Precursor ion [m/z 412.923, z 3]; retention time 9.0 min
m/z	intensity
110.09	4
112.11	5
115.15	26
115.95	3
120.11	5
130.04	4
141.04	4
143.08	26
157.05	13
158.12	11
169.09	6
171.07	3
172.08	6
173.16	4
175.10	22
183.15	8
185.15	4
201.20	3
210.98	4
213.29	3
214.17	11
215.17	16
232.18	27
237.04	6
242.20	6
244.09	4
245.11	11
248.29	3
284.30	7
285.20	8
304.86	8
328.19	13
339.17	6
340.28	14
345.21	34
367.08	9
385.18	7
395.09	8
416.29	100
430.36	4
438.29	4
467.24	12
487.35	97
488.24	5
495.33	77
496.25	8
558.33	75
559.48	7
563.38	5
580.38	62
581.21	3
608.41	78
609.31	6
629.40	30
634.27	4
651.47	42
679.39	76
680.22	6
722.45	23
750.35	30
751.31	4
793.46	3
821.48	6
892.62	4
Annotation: y1 175.10, y2 232.18, y3 345.21, y4 416.29, y5 487.35, y6 558.33, y7 629.40, b4 438.29, b5 495.33, b6 608.41, b6++ 304.86, b7 679.39, b7++ 340.28, b8 750.35, b9 821.48, b10 892.62, y1-H2O 157.05, y2-H2O 214.17, y2-NH3 215.17, y3-NH3 328.19, a3 339.17, a5 467.24, a8 722.45, y5 iso1 488.24, b5 iso1 496.25, y6 iso1 559.48, b6 iso1 609.31, b7 iso1 680.22, b8 iso1 751.31
Peptide call: RPLAGLAAAALGR
Estimated probability: 99%
Chemical formula: C54H97N19O14 | Monoisotopic mass: 1235.7462 Da | Observed mass: 1235.747 Da

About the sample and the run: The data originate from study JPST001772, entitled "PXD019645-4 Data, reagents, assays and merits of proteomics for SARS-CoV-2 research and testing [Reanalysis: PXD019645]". Proteolysis: trypsin. These spectra were measured on Orbitrap Fusion Lumos. The fragment scans are low resolution (about ±0.5 m/z).